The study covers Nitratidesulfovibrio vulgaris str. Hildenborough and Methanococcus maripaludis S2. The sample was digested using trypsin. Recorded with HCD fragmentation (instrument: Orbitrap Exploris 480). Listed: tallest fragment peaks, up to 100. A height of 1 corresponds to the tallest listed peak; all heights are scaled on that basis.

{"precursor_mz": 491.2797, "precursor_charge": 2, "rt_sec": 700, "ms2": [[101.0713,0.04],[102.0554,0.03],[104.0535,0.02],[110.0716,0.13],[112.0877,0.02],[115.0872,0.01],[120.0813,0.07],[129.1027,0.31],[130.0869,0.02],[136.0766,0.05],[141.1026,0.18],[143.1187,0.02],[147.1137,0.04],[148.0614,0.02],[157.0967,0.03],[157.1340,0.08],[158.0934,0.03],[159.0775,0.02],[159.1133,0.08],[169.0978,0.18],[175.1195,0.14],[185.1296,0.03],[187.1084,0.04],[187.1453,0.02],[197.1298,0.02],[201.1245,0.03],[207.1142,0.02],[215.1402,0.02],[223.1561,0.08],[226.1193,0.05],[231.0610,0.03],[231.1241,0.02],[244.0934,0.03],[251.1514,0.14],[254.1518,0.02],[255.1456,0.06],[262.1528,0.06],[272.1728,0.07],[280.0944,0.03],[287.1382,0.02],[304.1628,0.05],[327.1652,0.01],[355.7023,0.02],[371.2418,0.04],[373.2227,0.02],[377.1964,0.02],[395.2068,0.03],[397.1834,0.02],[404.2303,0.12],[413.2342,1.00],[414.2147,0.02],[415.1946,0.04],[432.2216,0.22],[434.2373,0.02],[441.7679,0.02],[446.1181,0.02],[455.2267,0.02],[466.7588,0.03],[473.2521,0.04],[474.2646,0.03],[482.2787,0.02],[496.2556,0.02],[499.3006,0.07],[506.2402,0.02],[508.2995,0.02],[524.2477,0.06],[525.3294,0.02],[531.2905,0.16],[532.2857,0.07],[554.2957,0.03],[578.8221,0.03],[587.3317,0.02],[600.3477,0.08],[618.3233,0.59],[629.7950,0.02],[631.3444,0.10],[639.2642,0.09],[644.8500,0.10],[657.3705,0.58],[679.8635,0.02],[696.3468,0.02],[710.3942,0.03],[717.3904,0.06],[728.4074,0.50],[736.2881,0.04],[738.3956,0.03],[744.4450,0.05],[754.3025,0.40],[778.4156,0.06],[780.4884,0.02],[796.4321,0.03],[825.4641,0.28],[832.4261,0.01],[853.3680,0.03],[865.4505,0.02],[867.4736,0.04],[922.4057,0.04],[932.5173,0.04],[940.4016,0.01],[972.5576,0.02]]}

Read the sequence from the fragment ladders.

Since the precursor at m/z 491.2797 has charge 2+, its neutral mass is 980.545 Da.

y ladder (C-terminus first), start = water + proton (19.018):
y1 175.1195: +156.1017 = R
y2 272.1728: +97.0533 = P
y3 371.2418: +99.0690 = V
y4 499.3006: +128.0588 = Q
y5 600.3477: +101.0471 = T
y6 657.3705: +57.0228 = G
y7 728.4074: +71.0369 = A
y8 825.4641: +97.0567 = P
Last y ion to whole peptide (MH+): 156.09 = a gap that fits R, or G + V (order open)

b-ion series, N-terminus onward, starting at 1.007 (a proton):
b? 157.0967: +156.0894 = a gap that fits R, or G + V (order open)
b? 254.1518: +97.0551 = P

Result: [gap 156.0894]PAGTQVPR, incomplete where a mass is shown.

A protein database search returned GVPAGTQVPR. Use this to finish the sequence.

GV accounts for the 156.0894 gap (calc. 156.090).
Its calculated mass is 980.540 Da, and the precursor gives 980.545.

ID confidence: 99%
Ions assigned: Imm-Q at 101.07 | Imm-R-NH3 at 112.09 | a2 at 129.10 | internal PA-CO at 141.10 | b2 at 157.10 | y1-NH3 at 158.09 | internal GT at 159.08 | internal PA at 169.10 | y1 at 175.12 | internal VP at 197.13 | internal PAG at 226.12 | b3 at 254.15 | y2-NH3 at 255.15 | y2 at 272.17 | internal GTQ at 287.14 | internal PAGT at 327.17 | y7-H2O^2 at 355.70 | y3 at 371.24 | y8-H2O^2 at 404.23 | y8^2 at 413.23 | internal PAGTQ at 455.23 | precursor-H2O^2 at 482.28 | y4 at 499.30 | internal PAGTQV at 554.30 | y5 at 600.35 | y6 at 657.37 | y7 at 728.41 | y8 at 825.46
Likely interfering peptide: HLGSEDDVSVQER/3 at m/z 490.90, with b2 at 251.15 | y2 at 304.16 | b4 at 395.21 | y3 at 432.22 | b5 at 524.25 | y4 at 531.29 | y5 at 618.32 | y6 at 717.39 | b7 at 754.30 | b8 at 853.37 | b9 at 940.40